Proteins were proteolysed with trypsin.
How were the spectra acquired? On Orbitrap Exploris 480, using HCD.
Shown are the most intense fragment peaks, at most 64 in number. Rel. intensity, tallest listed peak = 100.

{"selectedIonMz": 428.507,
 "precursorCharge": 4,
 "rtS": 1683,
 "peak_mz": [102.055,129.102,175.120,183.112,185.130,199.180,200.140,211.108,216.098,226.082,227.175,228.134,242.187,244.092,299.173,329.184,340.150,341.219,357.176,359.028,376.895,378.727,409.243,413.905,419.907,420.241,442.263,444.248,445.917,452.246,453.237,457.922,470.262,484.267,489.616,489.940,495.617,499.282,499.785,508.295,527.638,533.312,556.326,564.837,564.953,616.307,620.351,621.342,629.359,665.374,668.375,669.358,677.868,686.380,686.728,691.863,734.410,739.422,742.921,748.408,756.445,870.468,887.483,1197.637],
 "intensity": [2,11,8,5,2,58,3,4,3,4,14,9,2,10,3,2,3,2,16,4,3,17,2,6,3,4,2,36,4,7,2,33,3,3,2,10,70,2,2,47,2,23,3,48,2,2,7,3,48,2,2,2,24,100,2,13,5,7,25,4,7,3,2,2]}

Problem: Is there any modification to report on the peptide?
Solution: Nope.

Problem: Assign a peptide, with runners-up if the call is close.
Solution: IILNELKMPLNTRR [firm]

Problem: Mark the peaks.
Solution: 686.380 y11 2+, 495.617 y12 3+, 199.180 a2, 564.837 y9 2+, 629.359 y10 2+, 508.295 y8 2+, 444.248 y7 2+, 457.922 y11 3+, 742.921 y12 2+, 677.868 y11-NH3 2+, 533.312 y13 3+, 378.727 y6 2+, 357.176 int. LNE, 227.175 b2, 244.092 int. NE, 228.134 int. LN, 175.120 y1, 620.351 y10-H2O 2+, 756.445 y6, 739.422 y6-NH3, 734.410 y12-NH3 2+, 226.082 int. NE-H2O, 420.241 y10 3+ iso1, 556.326 y9-NH3 2+, 870.468 y7-NH3, 216.098 int. NT, 419.907 y10 3+, 470.262 int. ILNE, 200.140 int. LN-CO, 376.895 y9 3+, 242.187 int. LK, 887.483 y7, 329.184 int. LNT, 499.785 y8-NH3 2+, 102.055 immonium E, 341.219 int. ILN

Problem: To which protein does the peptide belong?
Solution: Uncharacterized protein (Amuc_1717, B2UMH9), residues 274 to 287.

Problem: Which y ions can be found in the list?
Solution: y1, y6, y7, y8, y9, y10, y11, y12 and y13.

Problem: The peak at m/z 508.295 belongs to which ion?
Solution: m/z 508.295 represents y8 2+, namely the last 8 residues (KMPLNTRR), charge 2+.

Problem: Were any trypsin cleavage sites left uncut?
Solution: Count: 2. Location: after K7 and R13.